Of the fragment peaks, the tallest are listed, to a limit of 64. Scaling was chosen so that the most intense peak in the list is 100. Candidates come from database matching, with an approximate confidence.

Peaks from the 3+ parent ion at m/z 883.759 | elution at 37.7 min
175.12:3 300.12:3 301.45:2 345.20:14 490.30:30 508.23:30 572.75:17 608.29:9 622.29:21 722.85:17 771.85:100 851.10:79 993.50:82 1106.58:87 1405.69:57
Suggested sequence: [+229.1629]-DRRY[+79.9663]DEVPSDLPYQDTTIR isolated at M+1
Match probability: 0.90
Other contenders: none close
PTMs: a TMT 6/10/11-plex tag on the N-terminus and phosphorylation on Y4
Elemental formula: C108[13C]4H176N30[15N]O41P
Theoretical neutral mass: 2647.2482 Da
Organism: Homo sapiens
Stretches of unproven order: R2-D5, P8-D10, P12-D15, T16-I18
Fragment assignments:
175.12 3 y1
300.12 3 internal PSD
301.45 2 ?
345.20 14 b1
490.30 30 y4
508.23 30 b5++
572.75 17 b6++
608.29 9 ?
622.29 21 b7++
722.85 17 ?
771.85 100 b10++
851.10 79 ?
993.50 82 y8
1106.58 87 y9
1405.69 57 y12

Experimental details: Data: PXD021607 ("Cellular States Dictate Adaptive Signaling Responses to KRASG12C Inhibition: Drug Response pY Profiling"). The sample derives from Homo sapiens. Recorded for this sample: material: KRAS G12C lung cancer cell lines; genotype: KRAS G12C; extract: phosphotyrosine peptide enrichment (anti-pY-1000 and IMAC). Protease: trypsin. The mass spectrometer used for acquisition was Q Exactive.